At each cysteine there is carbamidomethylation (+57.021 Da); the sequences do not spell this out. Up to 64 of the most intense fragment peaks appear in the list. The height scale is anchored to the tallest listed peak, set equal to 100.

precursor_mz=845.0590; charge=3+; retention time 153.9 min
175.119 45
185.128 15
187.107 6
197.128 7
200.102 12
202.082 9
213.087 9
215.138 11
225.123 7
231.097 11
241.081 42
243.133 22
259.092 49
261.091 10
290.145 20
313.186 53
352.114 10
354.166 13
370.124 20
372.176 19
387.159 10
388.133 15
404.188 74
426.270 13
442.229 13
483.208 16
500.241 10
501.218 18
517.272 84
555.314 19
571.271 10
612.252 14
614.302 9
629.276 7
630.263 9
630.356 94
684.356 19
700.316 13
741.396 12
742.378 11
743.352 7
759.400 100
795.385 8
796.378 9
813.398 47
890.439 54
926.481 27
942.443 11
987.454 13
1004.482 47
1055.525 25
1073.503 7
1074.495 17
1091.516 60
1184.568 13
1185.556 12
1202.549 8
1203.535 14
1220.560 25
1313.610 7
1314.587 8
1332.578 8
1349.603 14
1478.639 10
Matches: {"IAQLEEELEEEQ(deam)SNMELLNDR": "99%"}
Molecular formula: C104H169N27O44S
Explained intensity: 89%
Cleavages seen: 19 of 20
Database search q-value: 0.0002
Residues whose order the peaks leave open: I1-A2
Marked peaks:
| m/z | ion |
|---|---|
| 759.400 | y6 |
| 630.356 | y5 |
| 517.272 | y4 |
| 404.188 | y3 |
| 1091.516 | y9 |
| 890.439 | y7 |
| 313.186 | b3 |
| 259.092 | internal-EE |
| 813.398 | b7 |
| 1004.482 | y8 |
| 175.119 | y1 |
| 241.081 | internal-EE-H2O |
| 926.481 | b8 |
| 1220.560 | y10 |
| 1055.525 | b9 |
| 243.133 | internal-LE |
| 290.145 | y2 |
| 370.124 | internal-EEE-H2O |
| 684.356 | b6 |
| 555.314 | b5 |
| 372.176 | internal-LEE |
| 501.218 | internal-LEEE |
| 1074.495 | y9-NH3 |
| 388.133 | internal-EEE |
| 185.128 | b2 |
| 1203.535 | y10-NH3 |
| 1349.603 | y11 |
| 1184.568 | b10 |
| 987.454 | y8-NH3 |
| 354.166 | internal-LEE-H2O |
| 426.270 | b4 |
| 442.229 | internal-AQLE |
| 200.102 | internal-AQ |
| 742.378 | y6-NH3 |
| 231.097 | internal-EE-CO |
| 215.138 | internal-LE-CO |
| 387.159 | y3-NH3 |
| 1478.639 | y12 |
| 261.091 | internal-ME |
| 500.241 | y4-NH3 |
| 202.082 | internal-SN |
| 796.378 | b7-NH3 |
| 1202.549 | y10-H2O |
| 795.385 | b7-H2O |
| 1332.578 | y11-NH3 |
| 1073.503 | y9-H2O |
| 1313.610 | b11 |
| 225.123 | internal-LE-H2O |

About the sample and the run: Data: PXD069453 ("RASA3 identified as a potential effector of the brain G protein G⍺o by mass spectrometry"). Sampled organism(s): Mus musculus. Recorded for this sample: material: whole brain lysate immunoprecipitate; treatment: anti-Gαo IP, GTPγS; dose: 100 µM nucleotide; extract: gel plug in-gel tryptic digest. The enzyme used for digestion was trypsin. These spectra were measured on Q Exactive Plus.